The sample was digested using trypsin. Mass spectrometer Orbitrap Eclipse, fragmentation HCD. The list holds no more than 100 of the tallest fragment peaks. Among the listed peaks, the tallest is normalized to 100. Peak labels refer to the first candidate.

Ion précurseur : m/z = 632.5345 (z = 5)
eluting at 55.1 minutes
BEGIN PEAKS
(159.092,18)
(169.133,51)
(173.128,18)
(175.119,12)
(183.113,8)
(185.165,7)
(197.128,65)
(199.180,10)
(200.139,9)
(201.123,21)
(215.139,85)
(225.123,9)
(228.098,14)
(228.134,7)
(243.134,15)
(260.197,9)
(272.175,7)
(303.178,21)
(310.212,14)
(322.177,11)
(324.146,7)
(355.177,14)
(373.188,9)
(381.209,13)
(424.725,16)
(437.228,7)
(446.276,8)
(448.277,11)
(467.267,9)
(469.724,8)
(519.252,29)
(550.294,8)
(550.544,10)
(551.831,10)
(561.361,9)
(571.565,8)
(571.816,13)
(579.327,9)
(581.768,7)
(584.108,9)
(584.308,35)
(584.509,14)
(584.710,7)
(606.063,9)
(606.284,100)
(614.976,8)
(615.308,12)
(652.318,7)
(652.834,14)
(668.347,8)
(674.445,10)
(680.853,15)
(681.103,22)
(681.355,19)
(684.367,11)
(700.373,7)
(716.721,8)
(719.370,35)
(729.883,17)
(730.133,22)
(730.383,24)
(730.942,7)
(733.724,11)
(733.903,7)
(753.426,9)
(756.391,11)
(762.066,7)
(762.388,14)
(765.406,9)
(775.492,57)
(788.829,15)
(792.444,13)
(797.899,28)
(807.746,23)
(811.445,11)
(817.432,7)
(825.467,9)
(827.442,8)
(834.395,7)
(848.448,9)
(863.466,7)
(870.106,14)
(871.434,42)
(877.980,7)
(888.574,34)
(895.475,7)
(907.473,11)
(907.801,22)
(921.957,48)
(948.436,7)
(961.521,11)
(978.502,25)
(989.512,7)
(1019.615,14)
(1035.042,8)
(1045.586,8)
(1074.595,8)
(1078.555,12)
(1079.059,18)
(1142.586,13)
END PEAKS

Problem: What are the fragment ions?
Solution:
  175.119 y(1) +R
  303.178 y(2) +Q
  519.252 y(4) +SE
  606.284 y(5) +S
  719.370 y(6) +I
  834.395 y(7) +D
  948.436 y(8) +N
  762.388 y(12)^2
  797.899 y(13)^2 +A
  871.434 y(14)^2 +F
  921.957 y(15)^2 +T
  614.976 y(15)^3
  978.502 y(16)^2 +L
  1035.042 y(17)^2 +L
  1078.555 y(18)^2 +S
  1142.586 y(19)^2 +Q
  762.066 y(19)^3
  807.746 y(20)^3 +H
  907.473 y(22)^3 +LW
  584.108 y(24)^5 +PV
  243.134 b(2) +EL
  225.123 b(2)-H2O
  322.177 b(3)-H2O
  215.139 a(2)
  310.212 internal-LPV
  437.228 internal-LWH
  159.092 immonium W
  615.308 y(15)^3 isotope
  907.801 y(22)^3 isotope
  1079.059 y(18)^2 isotope

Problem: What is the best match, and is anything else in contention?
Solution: ELPVLWHQSLLTFAQRYKNDISSEQR
Chance of being right: 99%
Other candidates: none in contention